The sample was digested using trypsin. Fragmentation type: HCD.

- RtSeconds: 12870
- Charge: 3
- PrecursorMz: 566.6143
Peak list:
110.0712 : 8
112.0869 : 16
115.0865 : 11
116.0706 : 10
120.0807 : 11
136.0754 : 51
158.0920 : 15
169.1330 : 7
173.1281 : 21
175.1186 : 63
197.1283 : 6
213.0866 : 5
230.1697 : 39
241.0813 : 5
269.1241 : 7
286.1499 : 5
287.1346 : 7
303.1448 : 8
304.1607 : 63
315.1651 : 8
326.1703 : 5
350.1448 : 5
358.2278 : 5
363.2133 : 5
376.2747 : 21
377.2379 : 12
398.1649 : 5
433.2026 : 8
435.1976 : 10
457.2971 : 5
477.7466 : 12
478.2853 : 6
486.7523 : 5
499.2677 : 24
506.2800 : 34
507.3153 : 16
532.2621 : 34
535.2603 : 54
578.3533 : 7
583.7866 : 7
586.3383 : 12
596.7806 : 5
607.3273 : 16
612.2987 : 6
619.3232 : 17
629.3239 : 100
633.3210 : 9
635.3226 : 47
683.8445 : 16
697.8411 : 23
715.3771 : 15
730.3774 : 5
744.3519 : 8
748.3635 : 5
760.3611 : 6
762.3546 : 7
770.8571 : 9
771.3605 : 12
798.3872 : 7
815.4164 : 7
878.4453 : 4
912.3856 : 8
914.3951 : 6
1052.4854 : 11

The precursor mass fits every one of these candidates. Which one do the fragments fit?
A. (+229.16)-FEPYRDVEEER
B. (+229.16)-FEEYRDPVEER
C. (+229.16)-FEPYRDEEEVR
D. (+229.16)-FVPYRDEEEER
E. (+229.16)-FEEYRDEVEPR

Option B, (+229.16)-FEEYRDPVEER. Matched ions (b and y): 9 for A, 16 for B, 7 for C, 7 for D and 13 for E.

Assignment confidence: 0.99
Ion assignments: imm R-NH3 = 112.0869 | imm F = 120.0807 | imm Y = 136.0754 | y1-NH3 = 158.0920 | int. PV-CO = 169.1330 | y1 = 175.1186 | int. PV = 197.1283 | int. DP = 213.0866 | tag ion = 230.1697 | y2-H2O = 286.1499 | y2-NH3 = 287.1346 | y2 = 304.1607 | y5++ = 315.1651 | int. PVE = 326.1703 | b1 = 377.2379 | y3 = 433.2026 | int. YRD = 435.1976 | b5++ = 477.7466 | a2 = 478.2853 | b2 = 506.2800 | b6++ = 535.2603 | b7++ = 583.7866 | y9++ = 596.7806 | a3 = 607.3273 | y5-NH3 = 612.2987 | y5 = 629.3239 | b8++ = 633.3210 | b3 = 635.3226 | b9++ = 697.8411 | y6 = 744.3519 | b4 = 798.3872 | b6-NH3 = 1052.4854